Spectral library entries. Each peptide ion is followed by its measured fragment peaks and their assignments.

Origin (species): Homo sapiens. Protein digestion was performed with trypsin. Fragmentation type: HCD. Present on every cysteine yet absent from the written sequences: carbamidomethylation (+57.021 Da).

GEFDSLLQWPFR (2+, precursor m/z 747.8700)
[159.076] 53 = a2+
[165.069] 84
[173.128] 15 = SL-CO internal
[175.119] 64 = y1+
[187.071] 88 = b2+
[192.581] 11
[201.123] 10 = SL internal
[220.470] 13
[243.117] 999
[263.103] 79 = FD internal
[322.186] 14 = y2+
[332.123] 13 = FDS-H2O internal
[334.141] 12 = b3+
[350.134] 38 = FDS internal
[352.150] 12
[402.212] 76 = y3-NH3+
[419.240] 242 = y3+
[420.970] 10
[445.208] 20
[449.166] 17 = b4+
[517.233] 17
[549.280] 13
[550.266] 13
[566.916] 11
[588.296] 12 = y4-NH3+
[605.319] 260 = y4+
[695.350] 16
[716.351] 23 = y5-NH3+
[733.376] 236 = y5+
[798.148] 12
[846.461] 325 = y6+
[890.926] 12
[895.478] 12
[959.547] 124 = y7+
[1046.576] 156 = y8+
[1108.699] 13
[1161.603] 142 = y9+
[1235.604] 17
[1252.628] 157
[1308.666] 40 = y10+
Chance of being right: 99%

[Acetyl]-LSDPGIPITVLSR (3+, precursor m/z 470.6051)
[99.044] 25
[102.068] 257
[103.076] 32
[109.007] 47
[111.045] 37
[111.073] 21
[113.060] 54
[117.091] 40
[120.081] 36
[124.081] 199
[125.060] 10
[128.107] 68 = a1+
[131.070] 129
[132.102] 65
[133.086] 999
[136.076] 11
[142.091] 11
[146.094] 132
[147.101] 27
[155.070] 31
[155.081] 93
[155.099] 140
[157.086] 12
[164.104] 39
[168.107] 12
[173.128] 23
[175.096] 67
[175.119] 38 = y1+
[177.112] 357
[183.149] 311
[185.092] 25
[195.123] 24
[197.128] 19
[199.096] 12
[199.125] 22
[201.124] 26
[207.113] 26
[211.144] 129
[213.087] 49
[215.139] 29 = a2+
[219.123] 28
[221.138] 47
[225.123] 60 = b2-H2O+
[239.149] 31
[240.170] 122
[243.122] 19
[243.134] 26 = b2+
[245.125] 12 = y2-NH3+
[262.151] 29 = y2+
[265.192] 19
[268.165] 51 = PGI internal
[270.108] 64 = DPG internal
[283.176] 25
[286.177] 11
[287.149] 11
[294.181] 27 = PIT-H2O internal
[312.191] 54 = PIT internal
[322.139] 12
[340.149] 57 = b3-H2O+
[355.196] 16
[357.141] 12 = SDPG internal
[358.160] 122 = b3+
[375.234] 85 = y3+
[384.243] 38 = y7-H2O++
[393.247] 211 = y7++
[411.261] 11 = PITV internal
[455.215] 10 = b4+
[474.303] 115 = y4+
[480.316] 34
[494.224] 39 = b5-H2O+
[512.235] 224 = b5+
[557.341] 10 = y5-H2O+
[575.350] 625 = y5+
[597.323] 43 = a6+
[607.312] 20 = b6-H2O+
[625.317] 92 = b6+
[688.433] 149 = y6+
[767.480] 21 = y7-H2O+
[785.486] 231 = y7+
Chance of being right: 99%

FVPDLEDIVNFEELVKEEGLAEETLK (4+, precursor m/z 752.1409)
[120.080] 958 = imm F
[129.102] 374 = y1-H2O+
[130.086] 85 = y1-NH3+
[136.076] 80
[147.113] 184 = y1+
[157.133] 55 = LA-CO internal
[175.119] 84
[184.073] 109
[185.092] 83 = PD-CO internal
[185.129] 49 = LA internal
[201.086] 52 = AE internal
[201.123] 113 = DL-CO internal
[213.087] 445 = PD internal
[214.118] 171 = VN internal
[215.139] 86 = TL internal
[217.082] 63 = ED-CO internal
[219.149] 999 = a2+
[229.118] 104 = DL internal
[234.123] 153 = NF-CO internal
[243.133] 98 = LE internal
[245.076] 59 = ED internal
[247.144] 302 = b2+
[249.123] 69 = FE-CO internal
[259.092] 114 = EE internal
[260.197] 134 = y2+
[262.118] 161 = NF internal
[277.118] 163 = FE internal
[326.170] 297 = PDL internal
[342.165] 156
[358.160] 117 = DLE internal
[361.187] 48 = VNF internal
[361.244] 139 = y3+
[372.175] 109 = EEL internal
[374.134] 69
[391.160] 135 = NFE internal
[406.159] 88 = FEE internal
[409.209] 47
[427.217] 76
[445.207] 81
[455.212] 310 = PDLE internal
[473.182] 49
[489.234] 97
[490.286] 143 = y4+
[519.243] 57 = FEEL internal
[520.203] 134 = NFEE internal
[524.235] 149
[529.344] 53
[552.229] 159
[557.289] 57
[570.239] 861 = PDLED internal
[602.320] 45
[619.329] 170 = y5+
[623.828] 149 = y11++
[633.287] 82
[655.328] 113
[665.312] 69
[669.307] 47
[673.363] 97 = y12++
[676.345] 46
[683.323] 331 = PDLEDI internal
[690.365] 299 = y6+
[712.375] 48
[730.408] 51
[732.356] 71
[757.377] 50
[782.392] 141
[785.420] 60 = y14-H2O++
[785.925] 67 = y14-H2O++ 13C
[789.429] 46
[794.427] 138 = y14++
[794.927] 215 = y14++ 13C
[803.453] 47 = y7+
[816.376] 105 = b7+
[850.446] 51
[858.948] 188 = y15++
[860.471] 270 = y8+
[896.434] 80
[920.471] 69 = y24+++
[920.792] 70
[929.459] 77 = b8+
[932.481] 144 = y16++
[938.469] 94
[980.990] 49 = y17-NH3++
[981.490] 72 = y17-NH3++ 13C
[989.507] 382 = y9+
[995.493] 177
[1039.034] 140 = y18++
[1043.500] 58
[1066.531] 64
[1095.577] 49 = y19++
[1100.542] 74 = y10-H2O+
[1118.556] 292 = y10+
[1153.594] 107
[1218.112] 73
[1228.634] 48 = y11-H2O+
[1246.650] 322 = y11+
[1275.165] 45
[1345.720] 136 = y12+
[1459.804] 63
[1587.854] 45 = y14+
Chance of being right: 99%